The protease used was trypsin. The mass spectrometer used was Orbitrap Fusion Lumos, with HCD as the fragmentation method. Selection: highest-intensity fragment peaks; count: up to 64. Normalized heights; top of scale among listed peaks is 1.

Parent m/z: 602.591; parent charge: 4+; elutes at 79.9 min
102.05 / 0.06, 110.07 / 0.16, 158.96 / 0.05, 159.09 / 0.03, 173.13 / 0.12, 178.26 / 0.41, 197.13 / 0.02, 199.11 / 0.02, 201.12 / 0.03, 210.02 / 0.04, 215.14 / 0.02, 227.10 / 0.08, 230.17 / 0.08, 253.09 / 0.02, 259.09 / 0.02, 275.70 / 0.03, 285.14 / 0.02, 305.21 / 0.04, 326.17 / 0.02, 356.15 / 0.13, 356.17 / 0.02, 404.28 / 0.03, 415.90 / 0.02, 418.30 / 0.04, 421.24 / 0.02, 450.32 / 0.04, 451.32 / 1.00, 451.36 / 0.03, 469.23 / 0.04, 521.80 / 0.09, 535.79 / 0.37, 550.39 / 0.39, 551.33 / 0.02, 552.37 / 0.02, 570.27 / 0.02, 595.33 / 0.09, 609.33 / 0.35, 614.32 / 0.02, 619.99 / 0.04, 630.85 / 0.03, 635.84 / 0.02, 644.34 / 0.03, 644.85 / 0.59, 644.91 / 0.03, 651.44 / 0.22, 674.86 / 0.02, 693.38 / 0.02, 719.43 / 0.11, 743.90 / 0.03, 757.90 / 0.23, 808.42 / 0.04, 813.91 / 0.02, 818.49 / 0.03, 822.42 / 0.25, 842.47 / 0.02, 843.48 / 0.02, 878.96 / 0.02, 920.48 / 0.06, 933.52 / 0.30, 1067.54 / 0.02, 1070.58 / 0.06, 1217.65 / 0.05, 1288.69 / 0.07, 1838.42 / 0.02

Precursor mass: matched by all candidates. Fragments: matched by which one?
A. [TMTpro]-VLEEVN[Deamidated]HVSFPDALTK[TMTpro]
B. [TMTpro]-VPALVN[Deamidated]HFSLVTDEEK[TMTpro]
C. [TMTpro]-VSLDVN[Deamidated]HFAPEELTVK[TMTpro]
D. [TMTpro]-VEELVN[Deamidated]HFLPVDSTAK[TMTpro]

Answer: C

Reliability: 99%
Peak annotations: [(102.05, "imm. E"), (110.07, "imm. H"), (173.13, "internal-SL-28"), (197.13, "internal-LT-18"), (199.11, "internal-PE-28"), (201.12, "internal-SL"), (215.14, "internal-LT"), (227.10, "internal-PE"), (253.09, "internal-N[Deamidated]H"), (259.09, "internal-EE"), (275.70, "y2(2+)"), (285.14, "internal-HF"), (305.21, "whole tag"), (356.15, "internal-PEE"), (404.28, "b1"), (451.32, "y1"), (469.23, "internal-PEEL"), (535.79, "b7(2+)"), (550.39, "y2"), (551.33, "y7-18(2+)"), (570.27, "internal-PEELT"), (609.33, "b8(2+)"), (635.84, "b9-18(2+)"), (644.85, "b9(2+)"), (651.44, "y3"), (693.38, "b10(2+)"), (719.43, "b4"), (757.90, "b11(2+)"), (818.49, "b5"), (822.42, "b12(2+)"), (878.96, "b13(2+)"), (920.48, "b14-18(2+)"), (933.52, "b6"), (1070.58, "b7"), (1217.65, "b8"), (1288.69, "b9")]